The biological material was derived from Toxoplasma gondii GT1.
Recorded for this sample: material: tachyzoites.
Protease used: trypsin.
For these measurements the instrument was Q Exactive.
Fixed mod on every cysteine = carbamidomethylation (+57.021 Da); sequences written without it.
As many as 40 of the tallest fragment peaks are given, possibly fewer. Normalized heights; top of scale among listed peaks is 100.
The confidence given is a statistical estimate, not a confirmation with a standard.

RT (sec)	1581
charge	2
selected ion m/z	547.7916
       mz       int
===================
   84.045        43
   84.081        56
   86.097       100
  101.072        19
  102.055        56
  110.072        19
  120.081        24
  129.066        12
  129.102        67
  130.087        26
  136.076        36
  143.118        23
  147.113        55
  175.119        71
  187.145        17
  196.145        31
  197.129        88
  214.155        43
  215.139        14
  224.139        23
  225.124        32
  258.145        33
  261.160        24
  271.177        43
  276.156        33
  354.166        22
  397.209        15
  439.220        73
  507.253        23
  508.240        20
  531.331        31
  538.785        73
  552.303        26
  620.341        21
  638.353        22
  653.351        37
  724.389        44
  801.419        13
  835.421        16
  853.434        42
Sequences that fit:
1. QLEATIYEK (near certain, 99%)
Mods: none; Formula: C49H79N11O17; Theoretical neutral mass: 1093.5655 Da; Bonds covered: 7 of 8; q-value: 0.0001; Species: Toxoplasma gondii; Residues the ladder does not order: Q1-L2
Fragment matches:
84.05  immonium E-H2O
84.08  immonium K-NH3
86.10  immonium L/I
101.07  a1+
102.06  immonium E
129.10  y1-H2O+
130.09  y1-NH3+
136.08  immonium Y
147.11  y1+
187.15  internal TI-CO
197.13  internal TI-H2O
214.16  a2+
215.14  internal TI
224.14  b2-H2O+
225.12  b2-NH3+
258.15  y2-H2O+
276.16  y2+
354.17  b3-NH3+
439.22  y3+
538.79  precursor-H2O++
552.30  y4+
638.35  b6-H2O+
653.35  y5+
724.39  y6+
801.42  b7-H2O+
835.42  y7-H2O+
853.43  y7+